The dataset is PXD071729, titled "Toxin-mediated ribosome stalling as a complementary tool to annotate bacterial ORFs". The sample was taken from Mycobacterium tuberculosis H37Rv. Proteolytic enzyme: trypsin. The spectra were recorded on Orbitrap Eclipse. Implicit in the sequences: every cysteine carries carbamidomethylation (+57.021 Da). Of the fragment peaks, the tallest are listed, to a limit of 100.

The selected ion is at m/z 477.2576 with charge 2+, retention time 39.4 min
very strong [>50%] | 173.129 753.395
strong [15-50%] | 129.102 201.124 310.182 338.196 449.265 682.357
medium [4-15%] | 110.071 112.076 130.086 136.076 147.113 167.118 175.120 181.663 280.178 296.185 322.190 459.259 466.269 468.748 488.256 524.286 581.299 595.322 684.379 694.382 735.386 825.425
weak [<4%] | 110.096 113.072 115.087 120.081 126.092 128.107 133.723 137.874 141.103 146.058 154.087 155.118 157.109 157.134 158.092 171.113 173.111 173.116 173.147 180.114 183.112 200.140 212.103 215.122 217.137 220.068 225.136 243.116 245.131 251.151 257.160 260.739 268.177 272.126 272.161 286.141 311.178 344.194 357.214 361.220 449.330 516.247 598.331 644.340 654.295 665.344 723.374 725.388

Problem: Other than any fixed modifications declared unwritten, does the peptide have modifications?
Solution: Nope.

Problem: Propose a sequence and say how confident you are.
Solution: TVASAYSVR 99%

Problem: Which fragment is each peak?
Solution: y1 (175.120), y3 (361.220), y4 (524.286), y5 (595.322), y6 (682.357), y7 (753.395), b2 (201.124), b3 (272.161), y1-H2O (157.109), y1-NH3 (158.092), y2-NH3 (257.160), y3-NH3 (344.194), y7-H2O (735.386), b2-H2O (183.112), a2 (173.129), precursor-NH3++ (468.748), internal-VA (171.113), imm Y (136.076)

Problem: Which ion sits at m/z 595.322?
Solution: At m/z 595.322 the ion is y5, which denotes the last 5 residues (AYSVR), charge 1+.

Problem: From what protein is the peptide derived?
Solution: DNA ligase D polymerase domain-containing protein (Rv0269c, P95226), residues 240 to 248.

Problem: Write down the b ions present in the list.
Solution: b2 and b3.

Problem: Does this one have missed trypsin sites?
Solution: Zero.